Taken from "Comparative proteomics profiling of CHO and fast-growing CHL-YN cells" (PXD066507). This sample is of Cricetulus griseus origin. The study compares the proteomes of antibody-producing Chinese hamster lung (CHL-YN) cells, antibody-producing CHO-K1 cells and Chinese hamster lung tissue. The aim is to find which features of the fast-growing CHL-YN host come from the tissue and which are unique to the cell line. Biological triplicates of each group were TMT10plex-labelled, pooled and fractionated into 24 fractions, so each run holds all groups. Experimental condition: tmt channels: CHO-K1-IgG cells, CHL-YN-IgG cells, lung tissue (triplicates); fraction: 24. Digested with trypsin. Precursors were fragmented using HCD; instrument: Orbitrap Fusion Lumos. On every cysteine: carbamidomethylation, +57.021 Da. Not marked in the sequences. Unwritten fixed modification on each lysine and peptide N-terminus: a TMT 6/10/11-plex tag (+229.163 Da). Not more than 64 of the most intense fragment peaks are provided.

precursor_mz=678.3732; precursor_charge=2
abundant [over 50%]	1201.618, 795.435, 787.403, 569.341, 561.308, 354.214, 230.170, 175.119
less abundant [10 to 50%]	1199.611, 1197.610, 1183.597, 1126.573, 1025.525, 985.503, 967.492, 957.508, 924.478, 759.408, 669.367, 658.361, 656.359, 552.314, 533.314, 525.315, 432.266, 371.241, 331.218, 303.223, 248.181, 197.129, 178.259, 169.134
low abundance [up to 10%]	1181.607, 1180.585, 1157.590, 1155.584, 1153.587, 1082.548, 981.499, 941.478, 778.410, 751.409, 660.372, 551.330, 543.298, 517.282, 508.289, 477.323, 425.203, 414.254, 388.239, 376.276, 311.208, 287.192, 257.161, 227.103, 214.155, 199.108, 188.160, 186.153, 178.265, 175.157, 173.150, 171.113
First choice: TTEPEPTPVR, probability 99%
Chemical formula: C56[13C]4H99N14[15N]O20
Precursor mass error: +1.7 ppm
Explained intensity: 69%
Cleavages seen: 8 of 9
Protein's organism: Cricetulus griseus
Measured neutral mass: 1354.732 Da
Peak annotations: y1 175.119 | y3 371.241 | y5 569.341 | y7 795.435 | y8 924.478 | y9 1025.525 | b1 331.218 | b2 432.266 | b3 561.308 | b4 658.361 | b5 787.403 | b7 985.503 | b8 1082.548 | y2-NH3 257.161 | y3-NH3 354.214 | y5-H2O 551.330 | y5-NH3 552.314 | y7-NH3 778.410 | b2-H2O 414.254 | b3-H2O 543.298 | b7-H2O 967.492 | a1 303.223 | a3 533.314 | a5 759.408 | a7 957.508 | parent-H2O++ 669.367 | internal PV-CO 169.134 | internal PT-CO 171.113 | internal PV 197.129 | internal PT 199.108 | internal EP 227.103 | internal PEPT 425.203 | tag ion 230.170